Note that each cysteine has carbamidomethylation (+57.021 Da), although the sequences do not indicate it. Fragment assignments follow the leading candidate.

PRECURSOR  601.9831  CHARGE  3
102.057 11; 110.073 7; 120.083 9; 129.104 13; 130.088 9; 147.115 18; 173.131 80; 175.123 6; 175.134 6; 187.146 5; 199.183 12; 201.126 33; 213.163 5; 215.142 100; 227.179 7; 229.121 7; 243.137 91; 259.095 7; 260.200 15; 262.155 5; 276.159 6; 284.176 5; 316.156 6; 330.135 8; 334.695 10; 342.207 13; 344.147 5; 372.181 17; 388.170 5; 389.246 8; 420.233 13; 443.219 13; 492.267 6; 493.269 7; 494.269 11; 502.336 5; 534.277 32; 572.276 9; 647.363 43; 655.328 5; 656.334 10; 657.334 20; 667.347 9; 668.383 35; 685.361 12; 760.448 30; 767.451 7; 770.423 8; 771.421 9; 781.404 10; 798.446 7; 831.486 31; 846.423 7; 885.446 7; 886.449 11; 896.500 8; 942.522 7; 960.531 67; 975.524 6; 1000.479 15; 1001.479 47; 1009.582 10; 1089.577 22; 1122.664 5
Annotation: 147.115 [y1 +K] | 276.159 [y2 +E] | 389.246 [y3 +L] | 502.336 [y4 +L] | 667.347 [y11++] | 781.404 [y13++ +DL] | 243.137 [b2 +IE] | 129.104 [y1-H2O] | 130.088 [y1-NH3] | 215.142 [a2] | 344.147 [DLD internal] | 388.170 [SHY internal] | 102.057 [immonium E] | 110.073 [immonium H]
ID: IEDLDTDSHYLLLEK
Confidence: high
Other possibilities: none found
PTMs: none
Chemical formula: C80H126N18O29
Calculated mass: 1802.8938 Da
Cleavages seen: 6 of 14
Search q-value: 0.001
Species: Carnobacterium divergens
Probably co-isolated: IEEALLNCLK, 2+, precursor 601.83. Ions: 260.200 [y2] | 372.181 [b3] | 420.233 [y3] | 443.219 [b4] | 534.277 [y4] | 647.363 [y5] | 760.448 [y6] | 831.486 [y7] | 960.531 [y8] | 1089.577 [y9]

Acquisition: Protease: trypsin. The spectra come from Q Exactive HF-X, and fragmentation was by HCD.